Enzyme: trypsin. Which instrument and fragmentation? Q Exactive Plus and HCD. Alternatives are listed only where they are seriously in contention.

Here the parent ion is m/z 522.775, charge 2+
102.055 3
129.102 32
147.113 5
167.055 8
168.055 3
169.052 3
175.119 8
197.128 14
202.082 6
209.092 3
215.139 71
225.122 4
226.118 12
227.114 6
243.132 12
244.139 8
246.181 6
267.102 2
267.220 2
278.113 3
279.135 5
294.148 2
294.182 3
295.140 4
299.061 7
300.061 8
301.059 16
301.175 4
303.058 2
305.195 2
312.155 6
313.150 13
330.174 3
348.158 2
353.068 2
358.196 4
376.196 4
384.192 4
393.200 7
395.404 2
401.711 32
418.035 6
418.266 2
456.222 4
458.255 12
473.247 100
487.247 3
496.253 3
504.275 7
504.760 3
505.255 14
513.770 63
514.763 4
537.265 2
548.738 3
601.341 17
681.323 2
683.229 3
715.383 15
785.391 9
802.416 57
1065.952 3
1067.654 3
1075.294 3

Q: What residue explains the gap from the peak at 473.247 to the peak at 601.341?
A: For a gap of 128.094, the match is lysine (K), with residue mass 128.095.

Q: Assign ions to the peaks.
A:
175.119 → y1
376.196 → y3
473.247 → y4
601.341 → y5
301.175 → y5^2
715.383 → y6
358.196 → y6^2
802.416 → y7
401.711 → y7^2
458.255 → y8^2
243.132 → b2
244.139 → y2-H2O
456.222 → y4-NH3
785.391 → y7-NH3
393.200 → y7-NH3^2
225.122 → b2-H2O
312.155 → b3-H2O
102.055 → a1
215.139 → a2
513.770 → parent-H2O^2
202.082 → internal SN
330.174 → internal SNK

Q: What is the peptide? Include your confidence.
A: EISNKPNSR
Chance of being right: 0.99